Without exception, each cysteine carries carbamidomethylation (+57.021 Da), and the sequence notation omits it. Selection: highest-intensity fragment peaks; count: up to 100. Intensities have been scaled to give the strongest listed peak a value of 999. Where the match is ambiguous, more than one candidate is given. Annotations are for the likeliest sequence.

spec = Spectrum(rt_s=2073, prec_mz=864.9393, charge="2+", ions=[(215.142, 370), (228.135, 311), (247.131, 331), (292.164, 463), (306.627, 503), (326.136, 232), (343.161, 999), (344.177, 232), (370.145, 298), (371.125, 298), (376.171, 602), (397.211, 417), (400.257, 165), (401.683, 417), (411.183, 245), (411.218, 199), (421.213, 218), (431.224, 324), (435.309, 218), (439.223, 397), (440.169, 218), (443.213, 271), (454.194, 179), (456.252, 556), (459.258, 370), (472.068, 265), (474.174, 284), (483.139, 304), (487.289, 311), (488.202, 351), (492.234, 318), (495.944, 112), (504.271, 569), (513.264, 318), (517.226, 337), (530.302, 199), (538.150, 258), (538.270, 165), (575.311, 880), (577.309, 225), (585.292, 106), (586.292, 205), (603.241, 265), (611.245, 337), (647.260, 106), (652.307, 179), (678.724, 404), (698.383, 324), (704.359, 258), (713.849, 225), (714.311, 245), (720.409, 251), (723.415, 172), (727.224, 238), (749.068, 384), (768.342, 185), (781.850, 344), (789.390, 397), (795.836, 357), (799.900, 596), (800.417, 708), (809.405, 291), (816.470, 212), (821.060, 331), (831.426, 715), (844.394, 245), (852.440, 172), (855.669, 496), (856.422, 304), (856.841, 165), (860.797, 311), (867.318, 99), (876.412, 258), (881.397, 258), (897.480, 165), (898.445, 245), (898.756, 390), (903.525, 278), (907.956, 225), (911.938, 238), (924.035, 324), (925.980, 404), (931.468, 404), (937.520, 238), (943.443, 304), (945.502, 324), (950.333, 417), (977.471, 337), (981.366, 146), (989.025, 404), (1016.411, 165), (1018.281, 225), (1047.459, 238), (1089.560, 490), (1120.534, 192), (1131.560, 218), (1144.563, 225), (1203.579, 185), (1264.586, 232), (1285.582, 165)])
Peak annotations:
228.135 b2
247.131 y2
326.136 b3-NH3
343.161 b3
376.171 y3
439.223 b4-NH3
443.213 internal LEEA
456.252 b4
504.271 y4
575.311 y5
585.292 b5
768.342 b7-NH3
799.900 y14-NH3 2+
831.426 y7
856.422 p-NH3 2+
898.445 b8
1144.563 y10
Leading candidate: LNDLEEALQQAKEDL
How sure: 0.99
Mods: none
Chemical formula: C73H121N19O29
Calculated mass: 1727.8578 Da
Backbone bonds with an ion: 9 of 14
Source protein: Keratin, type II cytoskeletal 2 epidermal (KRT2, P35908)
Residues: 442-456
Neutral mass: 1727.864 Da
Specificity: one end was not made by the enzyme

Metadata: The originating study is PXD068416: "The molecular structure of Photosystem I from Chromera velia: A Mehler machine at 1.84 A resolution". organism=Chromera velia. The sample: extract: in-gel tryptic digest. enzyme=trypsin. Instrument of acquisition: timsTOF SCP.